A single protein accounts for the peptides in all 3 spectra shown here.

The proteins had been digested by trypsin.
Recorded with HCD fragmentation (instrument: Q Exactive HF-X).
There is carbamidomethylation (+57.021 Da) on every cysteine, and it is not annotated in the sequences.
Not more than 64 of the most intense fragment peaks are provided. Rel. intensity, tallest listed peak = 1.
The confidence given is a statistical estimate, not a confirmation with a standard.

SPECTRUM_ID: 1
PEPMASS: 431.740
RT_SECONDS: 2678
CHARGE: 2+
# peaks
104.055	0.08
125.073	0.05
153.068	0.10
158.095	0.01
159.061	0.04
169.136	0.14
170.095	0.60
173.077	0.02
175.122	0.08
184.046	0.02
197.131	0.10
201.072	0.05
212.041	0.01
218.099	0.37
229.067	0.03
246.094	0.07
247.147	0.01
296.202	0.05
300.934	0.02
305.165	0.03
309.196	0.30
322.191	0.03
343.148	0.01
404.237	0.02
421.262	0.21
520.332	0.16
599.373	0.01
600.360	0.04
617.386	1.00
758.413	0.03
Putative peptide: NMPVVFR - firm
Labelled peaks:
617.386	y5
218.099	a2
309.196	y5 2+
421.262	y3
520.332	y4
169.136	internal-PV-CO
197.131	internal-PV
175.122	y1
104.055	imm M
246.094	b2
296.202	internal-PVV
600.360	y5-NH3
322.191	y2
305.165	y2-NH3
229.067	b2-NH3
404.237	y3-NH3
158.095	y1-NH3
247.147	internal-VF
343.148	b3

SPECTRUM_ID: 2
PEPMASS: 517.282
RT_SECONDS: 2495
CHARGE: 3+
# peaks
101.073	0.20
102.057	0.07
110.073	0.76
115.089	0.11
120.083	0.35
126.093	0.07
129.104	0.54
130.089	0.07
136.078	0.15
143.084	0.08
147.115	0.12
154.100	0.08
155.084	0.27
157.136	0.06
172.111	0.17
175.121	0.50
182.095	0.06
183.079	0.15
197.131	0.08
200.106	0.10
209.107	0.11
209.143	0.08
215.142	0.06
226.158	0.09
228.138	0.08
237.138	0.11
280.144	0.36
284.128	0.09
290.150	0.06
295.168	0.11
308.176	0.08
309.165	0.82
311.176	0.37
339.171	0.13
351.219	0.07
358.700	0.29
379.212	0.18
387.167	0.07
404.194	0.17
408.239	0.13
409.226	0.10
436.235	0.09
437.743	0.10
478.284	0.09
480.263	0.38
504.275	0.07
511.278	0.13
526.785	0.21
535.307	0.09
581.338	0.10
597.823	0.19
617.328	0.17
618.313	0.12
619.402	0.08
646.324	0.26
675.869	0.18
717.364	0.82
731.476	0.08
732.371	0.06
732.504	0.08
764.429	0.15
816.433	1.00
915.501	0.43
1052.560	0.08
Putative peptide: QAGVAAHVVAEINDR - firm
Labelled peaks:
816.433	y7
717.364	y6
309.165	b7-H2O 2+
110.073	imm H
175.121	y1
915.501	y8
480.263	b6-H2O
280.144	internal-AAH
358.700	b8-H2O 2+
646.324	y5
526.785	y9 2+
101.073	a1
597.823	y11 2+
379.212	internal-VAAH
675.869	y13 2+
617.328	b7-H2O
404.194	y3
172.111	a2
183.079	b2-NH3
511.278	p-H2O 3+
408.239	b9-H2O 2+
339.171	b4-NH3
618.313	b7-NH3
237.138	internal-HV
209.107	internal-AH
115.089	internal-AA-CO
200.106	b2
409.226	b5-H2O
209.143	internal-HV-CO
143.084	internal-AA
228.138	internal-IN
308.176	internal-AHV
1052.560	y9
387.167	y3-NH3
102.057	imm E
182.095	b2-H2O
290.150	y2

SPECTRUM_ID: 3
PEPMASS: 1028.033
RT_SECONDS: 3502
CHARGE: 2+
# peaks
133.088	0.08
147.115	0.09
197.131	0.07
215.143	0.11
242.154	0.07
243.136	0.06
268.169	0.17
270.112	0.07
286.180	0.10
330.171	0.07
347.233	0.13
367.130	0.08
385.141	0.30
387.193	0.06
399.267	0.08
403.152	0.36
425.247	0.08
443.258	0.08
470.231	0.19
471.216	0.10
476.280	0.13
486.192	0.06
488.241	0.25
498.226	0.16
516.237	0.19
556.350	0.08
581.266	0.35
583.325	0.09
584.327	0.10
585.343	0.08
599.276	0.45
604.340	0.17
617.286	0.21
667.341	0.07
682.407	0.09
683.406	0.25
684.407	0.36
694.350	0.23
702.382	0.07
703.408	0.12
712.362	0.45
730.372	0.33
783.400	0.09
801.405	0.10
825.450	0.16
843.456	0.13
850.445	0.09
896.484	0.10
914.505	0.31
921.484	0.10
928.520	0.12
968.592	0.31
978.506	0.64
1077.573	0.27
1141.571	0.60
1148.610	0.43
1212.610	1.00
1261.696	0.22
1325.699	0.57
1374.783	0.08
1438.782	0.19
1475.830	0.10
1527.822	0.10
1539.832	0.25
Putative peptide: EGTDITLIAYGAM[+15.9949]VQESLK - firm
Labelled peaks:
1212.610	y11
978.506	y9
1141.571	y10
1325.699	y12
599.276	b6-H2O
712.362	b7-H2O
1148.610	y11-CH4SO
403.152	b4
730.372	b7
914.505	y9-CH4SO
385.141	b4-H2O
1077.573	y10-CH4SO
488.241	a5
1539.832	y14
1261.696	y12-CH4SO
617.286	b6
516.237	b5
1438.782	y13
604.340	y5
498.226	b5-H2O
825.450	b8-H2O
476.280	y4
843.456	b8
347.233	y3
703.408	y6
215.143	internal-IT
921.484	y8
1475.830	y14-CH4SO
896.484	b9-H2O
850.445	y7
147.115	y1
399.267	internal-TLIA
1374.783	y13-CH4SO
443.258	internal-DITL
270.112	b3-H2O
197.131	internal-IT-H2O
330.171	internal-TDI
387.193	internal-GTDI

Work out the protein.
Alpha-ketoacid dehydrogenase subunit beta (pdhB, A0A1D2LSI4, Brochothrix thermosphacta).

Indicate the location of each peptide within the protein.
NMPVVFR (110-116), EGTDITLIAYGAMVQESLK (201-219), QAGVAAHVVAEINDR (266-280).

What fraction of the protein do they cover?
They cover 13% of the protein, 41 of its 325 residues.